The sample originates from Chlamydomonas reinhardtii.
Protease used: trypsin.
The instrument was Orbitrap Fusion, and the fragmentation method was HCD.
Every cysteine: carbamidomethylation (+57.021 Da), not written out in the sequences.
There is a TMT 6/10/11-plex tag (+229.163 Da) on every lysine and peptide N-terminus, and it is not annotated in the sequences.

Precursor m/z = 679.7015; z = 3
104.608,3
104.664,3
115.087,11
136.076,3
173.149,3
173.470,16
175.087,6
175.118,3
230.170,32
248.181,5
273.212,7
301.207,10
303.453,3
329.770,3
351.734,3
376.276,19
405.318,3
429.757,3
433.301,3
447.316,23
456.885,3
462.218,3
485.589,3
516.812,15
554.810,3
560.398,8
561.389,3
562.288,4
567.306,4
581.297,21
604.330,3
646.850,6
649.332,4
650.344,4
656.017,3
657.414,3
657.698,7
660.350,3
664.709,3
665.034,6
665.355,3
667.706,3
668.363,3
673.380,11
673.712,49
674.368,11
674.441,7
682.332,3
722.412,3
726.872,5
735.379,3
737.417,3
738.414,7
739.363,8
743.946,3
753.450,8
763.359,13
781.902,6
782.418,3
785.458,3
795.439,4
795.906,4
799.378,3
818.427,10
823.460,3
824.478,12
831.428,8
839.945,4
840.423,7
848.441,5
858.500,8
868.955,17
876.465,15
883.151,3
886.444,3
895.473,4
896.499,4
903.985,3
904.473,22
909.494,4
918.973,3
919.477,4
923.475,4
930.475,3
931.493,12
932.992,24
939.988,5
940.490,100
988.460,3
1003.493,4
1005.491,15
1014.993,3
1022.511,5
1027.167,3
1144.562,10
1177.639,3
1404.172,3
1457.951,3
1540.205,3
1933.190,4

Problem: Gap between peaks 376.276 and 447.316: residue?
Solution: A difference of 71.040 is observed; it matches alanine (A), residue mass 71.037.

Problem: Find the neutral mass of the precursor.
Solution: 2036.083 Da, which is the difference m/z − 1.00728 multiplied by 3.

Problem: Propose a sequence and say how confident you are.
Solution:
- ATCSNLERW[Oxidation]NIAK (confidence 0.90)

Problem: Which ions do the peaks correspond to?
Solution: 376.276 [y1], 447.316 [y2], 560.398 [y3], 674.441 [y4], 516.812 [y6(2+)], 738.414 [y10(2+)], 818.427 [y11(2+)], 868.955 [y12(2+)], 301.207 [b1], 562.288 [b3], 763.359 [b5], 1005.491 [b7], 581.297 [b8(2+)], 682.332 [b9(2+)], 739.363 [b10(2+)], 795.906 [b11(2+)], 831.428 [b12(2+)], 657.414 [y4-NH3], 988.460 [b7-NH3], 1144.562 [b8-NH3], 273.212 [a1], 673.712 [precursor-H2O(3+)], 230.170 [intact tag]

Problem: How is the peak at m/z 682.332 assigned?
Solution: Identity of m/z 682.332: b9(2+) - the first 9 residues (ATCSNLERW), charge 2+.

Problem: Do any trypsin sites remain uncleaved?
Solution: 1 missed, following R8.

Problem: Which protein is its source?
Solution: Uncharacterized protein (CHLRE_07g321400v5, A0A2K3DJ22), residues 1282 to 1294.

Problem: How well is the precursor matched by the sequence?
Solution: Referenced to the computed m/z of 679.7032, the error is -2.6 ppm.